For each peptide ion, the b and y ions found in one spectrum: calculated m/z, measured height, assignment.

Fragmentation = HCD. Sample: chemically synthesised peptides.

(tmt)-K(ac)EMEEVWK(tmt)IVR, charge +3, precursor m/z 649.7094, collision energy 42
175.119 100 y1
265.163 8 b2^2+
274.187 14 y2
330.683 4 b3^2+
387.271 12 y3
400.276 40 b1
465.808 9 y5^2+
515.342 18 y6^2+
529.318 49 b2
579.863 17 y7^2+
644.385 11 y8^2+
660.359 32 b3
709.905 11 y9^2+
774.426 18 y10^2+
780.928 44 b8^2+
789.401 37 b4
837.470 12 b9^2+
918.444 50 b5
930.609 11 y5
1017.512 26 b6
1158.720 7 y7
1203.592 7 b7
1547.845 9 y10

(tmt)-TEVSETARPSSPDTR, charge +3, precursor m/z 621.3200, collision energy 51
175.119 37 y1
276.167 100 y2
331.218 10 b1
460.260 33 b2
488.246 2 y4
552.298 2 b8^2+
559.329 15 b3
575.278 2 y5
644.341 2 b10^2+
646.361 12 b4
662.310 3 y6
759.363 8 y7
775.404 11 b5
876.451 4 b6
947.488 1 b7

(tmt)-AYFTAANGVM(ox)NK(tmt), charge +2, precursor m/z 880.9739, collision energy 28
301.207 100 b1
376.276 46 y1
464.271 85 b2
490.319 38 y2
611.339 57 b3
637.354 20 y3
712.387 40 b4
736.422 5 y4
783.424 42 b5
793.444 15 y5
854.461 30 b6
907.487 19 y6
968.504 17 b7
978.524 13 y7
1025.525 9 b8
1049.561 10 y8
1124.594 14 b9
1150.609 9 y9
1297.677 9 y10
1385.672 5 b11
1460.740 5 y11

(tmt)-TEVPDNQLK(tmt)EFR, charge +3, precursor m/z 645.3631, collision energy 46
175.119 33 y1
322.187 38 y2
331.218 21 b1
451.230 5 y3
460.260 100 b2
559.329 52 b3
582.340 10 y7^2+
656.382 1 b4
688.380 7 y9^2+
771.409 21 b5
808.488 5 y4
885.452 7 b6
921.572 3 y5
1013.510 4 b7
1126.594 2 b8
1163.673 9 y7
1278.700 2 y8
1375.753 13 y9

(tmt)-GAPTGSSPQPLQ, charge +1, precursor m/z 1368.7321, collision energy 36
147.076 29 y1
260.160 17 y2
287.192 36 b1
357.213 64 y3
358.229 100 b2
455.282 9 b3
485.272 2 y4
556.329 32 b4
582.325 14 y5
613.351 37 b5
669.357 2 y6
700.383 80 b6
787.415 84 b7
884.468 3 b8
1011.511 5 y10
1012.526 72 b9
1109.579 2 b10
1222.663 6 b11

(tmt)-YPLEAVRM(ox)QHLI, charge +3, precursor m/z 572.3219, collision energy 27
132.102 1 y1
245.186 24 y2
382.245 5 y3
393.234 5 b1
492.276 11 y8^2+
529.813 4 b7^2+
603.370 4 b3
657.339 1 y5
661.866 3 y11^2+
667.360 21 b9^2+
732.413 8 b4
735.890 100 b10^2+
792.432 4 b11^2+
803.450 3 b5

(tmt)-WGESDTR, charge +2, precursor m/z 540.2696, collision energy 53
175.119 52 y1
276.167 100 y2
416.250 6 b1
473.271 7 b2
478.226 1 y4
602.314 6 b3
664.290 1 y6
689.346 1 b4
804.373 2 b5

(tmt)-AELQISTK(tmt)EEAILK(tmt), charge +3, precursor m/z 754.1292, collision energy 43
301.207 50 b1
376.276 70 y1
430.250 100 b2
489.360 45 y2
543.334 43 b3
602.444 14 y3
644.916 3 y7^2+
665.411 5 b8^2+
671.393 65 b4
673.481 14 y4
695.440 4 y8^2+
729.932 10 b9^2+
738.956 6 y9^2+
784.477 19 b5
794.453 20 b10^2+
802.524 9 y5
829.972 15 b11^2+
871.509 8 b6
886.514 4 b12^2+
916.069 1 y12^2+
931.566 8 y6
943.056 1 b13^2+
972.556 4 b7
980.590 2 y13^2+
1476.904 1 y9

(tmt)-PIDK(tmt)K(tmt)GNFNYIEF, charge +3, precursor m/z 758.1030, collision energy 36
166.086 45 y1
295.129 7 y2
440.307 7 b2
456.800 3 b4^2+
555.334 69 b3
635.429 7 b5^2+
663.939 7 b6^2+
720.961 14 b7^2+
794.495 10 b8^2+
851.516 100 b9^2+
859.488 7 y10^2+
933.048 62 b10^2+
989.590 14 b11^2+
1054.111 7 b12^2+